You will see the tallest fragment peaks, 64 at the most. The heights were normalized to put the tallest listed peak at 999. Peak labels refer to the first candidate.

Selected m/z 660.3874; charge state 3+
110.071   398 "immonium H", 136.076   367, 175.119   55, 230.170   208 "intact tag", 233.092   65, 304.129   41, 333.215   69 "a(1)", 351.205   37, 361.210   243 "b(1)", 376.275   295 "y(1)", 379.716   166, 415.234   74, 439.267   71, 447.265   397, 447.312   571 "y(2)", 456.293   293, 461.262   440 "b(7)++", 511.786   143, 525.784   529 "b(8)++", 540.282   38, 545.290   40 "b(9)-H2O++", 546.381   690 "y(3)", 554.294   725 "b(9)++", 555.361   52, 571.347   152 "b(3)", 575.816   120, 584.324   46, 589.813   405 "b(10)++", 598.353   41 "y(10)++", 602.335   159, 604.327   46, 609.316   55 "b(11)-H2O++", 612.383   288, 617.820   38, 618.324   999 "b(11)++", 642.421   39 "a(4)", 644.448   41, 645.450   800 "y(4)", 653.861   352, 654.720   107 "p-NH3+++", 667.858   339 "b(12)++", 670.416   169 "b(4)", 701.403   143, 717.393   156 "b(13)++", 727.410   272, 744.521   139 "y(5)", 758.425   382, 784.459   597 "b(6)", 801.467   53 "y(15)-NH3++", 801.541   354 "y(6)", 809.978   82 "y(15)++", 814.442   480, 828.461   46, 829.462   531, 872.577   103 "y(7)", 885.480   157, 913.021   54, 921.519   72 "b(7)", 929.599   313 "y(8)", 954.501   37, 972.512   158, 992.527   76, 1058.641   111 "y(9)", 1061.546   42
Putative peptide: (+229.16)-MPLVGGHEGAGVVVAK(+229.16)
Certainty: 99%
Mods: a TMT 6/10/11-plex tag on the N-terminus and a TMT 6/10/11-plex tag on K16 | Chemical formula: C83[13C]8H153N21[15N]2O23S | Theoretical neutral mass: 1978.1439 Da | Intensity explained: 64% | Bonds covered: 13 of 15 | Source protein: alcohol dehydrogenase (CTHT_0004620, G0RXX4) | Position in protein: 64-79 | Species: Chaetomium thermophilum | Neutral mass: 1978.140 Da

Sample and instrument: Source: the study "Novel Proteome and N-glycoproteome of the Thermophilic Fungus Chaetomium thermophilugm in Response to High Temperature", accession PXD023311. The origin of the sample is Thermochaetoides thermophila. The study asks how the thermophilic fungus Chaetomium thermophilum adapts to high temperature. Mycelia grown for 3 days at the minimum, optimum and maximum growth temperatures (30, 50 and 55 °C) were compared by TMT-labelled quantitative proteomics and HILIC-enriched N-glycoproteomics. Cleaved with trypsin. Fragment spectra were generated by HCD and measured on Q Exactive Plus.